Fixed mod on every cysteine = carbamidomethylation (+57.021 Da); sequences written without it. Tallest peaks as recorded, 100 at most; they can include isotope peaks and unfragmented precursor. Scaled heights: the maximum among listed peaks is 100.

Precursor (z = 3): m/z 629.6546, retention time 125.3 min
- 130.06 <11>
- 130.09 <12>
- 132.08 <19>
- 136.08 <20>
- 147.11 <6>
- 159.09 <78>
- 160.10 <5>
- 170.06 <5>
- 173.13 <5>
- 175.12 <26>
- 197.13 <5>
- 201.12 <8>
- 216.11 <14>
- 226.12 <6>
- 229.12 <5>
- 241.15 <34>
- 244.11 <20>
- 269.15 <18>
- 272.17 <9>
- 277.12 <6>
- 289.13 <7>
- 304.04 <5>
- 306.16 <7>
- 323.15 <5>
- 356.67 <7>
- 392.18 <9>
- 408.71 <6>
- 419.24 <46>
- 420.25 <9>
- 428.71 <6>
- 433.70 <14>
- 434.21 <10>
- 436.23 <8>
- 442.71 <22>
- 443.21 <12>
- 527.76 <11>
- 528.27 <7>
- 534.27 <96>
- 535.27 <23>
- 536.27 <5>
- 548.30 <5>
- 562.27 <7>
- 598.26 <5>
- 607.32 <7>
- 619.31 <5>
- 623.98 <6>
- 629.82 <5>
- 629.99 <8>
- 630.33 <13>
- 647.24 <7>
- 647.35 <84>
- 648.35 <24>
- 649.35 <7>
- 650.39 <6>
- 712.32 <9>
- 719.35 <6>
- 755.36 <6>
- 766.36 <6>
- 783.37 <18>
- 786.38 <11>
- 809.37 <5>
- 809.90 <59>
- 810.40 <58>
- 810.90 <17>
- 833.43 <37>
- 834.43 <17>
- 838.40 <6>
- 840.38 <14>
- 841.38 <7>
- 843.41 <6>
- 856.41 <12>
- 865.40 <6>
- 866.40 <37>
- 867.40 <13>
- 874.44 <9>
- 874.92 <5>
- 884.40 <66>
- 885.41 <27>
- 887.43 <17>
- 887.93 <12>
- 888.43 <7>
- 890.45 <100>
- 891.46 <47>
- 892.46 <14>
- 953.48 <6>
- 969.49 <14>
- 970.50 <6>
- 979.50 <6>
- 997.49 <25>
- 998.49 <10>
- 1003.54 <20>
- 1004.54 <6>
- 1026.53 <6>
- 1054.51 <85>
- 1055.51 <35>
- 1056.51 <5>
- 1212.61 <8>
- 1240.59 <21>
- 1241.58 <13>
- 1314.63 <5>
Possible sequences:
  [Delta:H(2)C(2)]-LEGDRDATLGWIDIMR [25%]
Precursor neutral mass: 1885.942 Da
Matched peaks:
y1: 175.12
y2: 306.16
y3: 419.24
y4: 534.27
y5: 647.35
y6: 833.43
y7: 890.45
y8: 1003.54
y14^2: 809.90
y15^2: 874.44
b2: 269.15
b6: 712.32
b6^2: 356.67
b7: 783.37
b7^2: 392.18
b8: 884.40
b8^2: 442.71
b9: 997.49
b10: 1054.51
b10^2: 527.76
b11: 1240.59
y2-NH3: 289.13
y6-NH3^2: 408.71
y15-H2O^2: 865.40
b8-H2O: 866.40
b8-H2O^2: 433.70
b9-H2O: 979.50
a2: 241.15
a8: 856.41
p-NH3^3: 623.98
int. ID-CO: 201.12
int. GW-CO: 216.11
int. ID: 229.12
int. GW: 244.11
immonium W: 159.09
immonium W 13C: 160.10
y3 13C: 420.25
b8-H2O^2 13C: 434.21
b8^2 13C: 443.21
y4 13C: 535.27
y5 13C: 648.35
y5 13C2: 649.35
y14^2 13C: 810.40
y14^2 13C2: 810.90
y6 13C: 834.43
b8-H2O 13C: 867.40
b8 13C: 885.41
y7 13C: 891.46
y7 13C2: 892.46
b9 13C: 998.49
b11 13C: 1241.58

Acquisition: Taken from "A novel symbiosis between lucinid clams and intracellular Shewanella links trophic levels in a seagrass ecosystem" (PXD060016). Conditions of this sample: organism: Loripes orbiculatus with symbionts (Candidatus Thiodiazotropha taylori, Shewanella sp.); material: gill tissue; setting: intertidal seagrass sediment. Digestion was done with trypsin. Instrument used: Q Exactive HF. Fragmentation used: HCD.